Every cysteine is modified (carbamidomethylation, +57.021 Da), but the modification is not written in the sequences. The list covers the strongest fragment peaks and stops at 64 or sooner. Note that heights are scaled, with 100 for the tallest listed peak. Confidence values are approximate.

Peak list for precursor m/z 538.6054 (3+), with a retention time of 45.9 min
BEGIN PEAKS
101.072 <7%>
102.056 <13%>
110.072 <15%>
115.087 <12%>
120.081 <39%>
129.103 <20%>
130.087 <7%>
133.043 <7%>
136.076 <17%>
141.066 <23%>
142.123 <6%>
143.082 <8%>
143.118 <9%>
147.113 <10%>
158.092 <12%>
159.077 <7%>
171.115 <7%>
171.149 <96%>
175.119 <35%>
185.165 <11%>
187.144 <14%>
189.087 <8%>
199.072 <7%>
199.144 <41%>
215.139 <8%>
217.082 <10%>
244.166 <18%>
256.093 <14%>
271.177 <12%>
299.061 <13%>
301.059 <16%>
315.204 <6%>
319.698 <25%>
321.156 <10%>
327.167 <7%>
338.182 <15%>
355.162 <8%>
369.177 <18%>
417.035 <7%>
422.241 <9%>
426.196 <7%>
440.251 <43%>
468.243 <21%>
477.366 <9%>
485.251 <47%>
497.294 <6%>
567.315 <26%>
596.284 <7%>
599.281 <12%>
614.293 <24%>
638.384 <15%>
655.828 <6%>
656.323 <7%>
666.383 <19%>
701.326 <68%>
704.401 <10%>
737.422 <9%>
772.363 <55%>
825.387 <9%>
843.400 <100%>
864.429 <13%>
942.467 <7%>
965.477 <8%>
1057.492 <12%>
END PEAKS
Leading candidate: [+43.0058]-IVIGMDVAASEFYR [99%]
Calculated monoisotopic mass: 1612.7919 Da | Matched intensity: 50% | Source protein: Gamma-enolase (ENO2, P09104) | Protein's organism: Homo sapiens
Peak assignments:
- 102.056: imm E
- 115.087: internal AA-CO
- 120.081: imm F
- 129.103: a1
- 136.076: imm Y
- 141.066: internal AS-H2O
- 143.082: internal AA
- 143.118: internal IG-CO
- 158.092: y1-NH3
- 159.077: internal AS
- 171.115: internal IG
- 175.119: y1
- 189.087: internal SE-CO
- 199.072: internal SE-H2O
- 217.082: internal SE
- 321.156: y2-NH3
- 338.182: y2
- 485.251: y3
- 596.284: y4-H2O
- 614.293: y4
- 701.326: y5
- 772.363: y6
- 825.387: y7-H2O
- 843.400: y7
- 942.467: y8
- 1057.492: y9

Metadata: The analysed material came from Homo sapiens. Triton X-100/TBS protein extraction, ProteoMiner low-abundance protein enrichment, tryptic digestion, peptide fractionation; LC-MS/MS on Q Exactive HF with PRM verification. Sample conditions: material: liver tissue; method: LC-MS/MS, Q Exactive HF. Enzyme: trypsin. These are HCD spectra.